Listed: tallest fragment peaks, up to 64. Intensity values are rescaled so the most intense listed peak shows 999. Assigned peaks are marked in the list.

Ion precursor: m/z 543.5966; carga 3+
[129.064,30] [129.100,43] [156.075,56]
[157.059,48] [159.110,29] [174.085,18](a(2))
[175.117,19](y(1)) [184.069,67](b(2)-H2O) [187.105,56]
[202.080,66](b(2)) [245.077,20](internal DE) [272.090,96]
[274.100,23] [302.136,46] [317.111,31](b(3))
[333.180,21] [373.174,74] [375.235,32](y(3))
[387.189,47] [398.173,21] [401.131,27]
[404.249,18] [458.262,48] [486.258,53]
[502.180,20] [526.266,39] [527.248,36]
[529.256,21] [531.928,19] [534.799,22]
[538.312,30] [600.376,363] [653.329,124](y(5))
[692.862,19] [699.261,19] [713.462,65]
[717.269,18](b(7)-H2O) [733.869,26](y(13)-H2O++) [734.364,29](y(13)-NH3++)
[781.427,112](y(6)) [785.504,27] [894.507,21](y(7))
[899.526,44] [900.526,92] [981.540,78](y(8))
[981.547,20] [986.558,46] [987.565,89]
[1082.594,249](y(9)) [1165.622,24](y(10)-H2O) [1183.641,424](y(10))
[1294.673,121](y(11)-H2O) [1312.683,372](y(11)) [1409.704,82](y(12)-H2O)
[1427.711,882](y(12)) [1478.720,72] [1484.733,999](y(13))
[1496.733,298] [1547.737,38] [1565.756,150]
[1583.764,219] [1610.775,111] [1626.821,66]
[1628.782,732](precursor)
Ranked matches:
1. [+57.0215]-SGDETTSLKDYVTR, 0.70
2. SGD[+57.0215]ETTSLKDYVTR, 0.10
3. other, 0.20

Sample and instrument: Source species: Diplonema papillatum. Sample conditions: strain: ATCC 50162; material: cells; medium: ocean salt medium with 1% horse serum and 0.04% yeast extract; time: late exponential phase. For digestion, trypsin was used. MS/MS acquired on LTQ Orbitrap Elite. Fragment peaks have been charge-reduced to 1+ wherever their charge could be determined.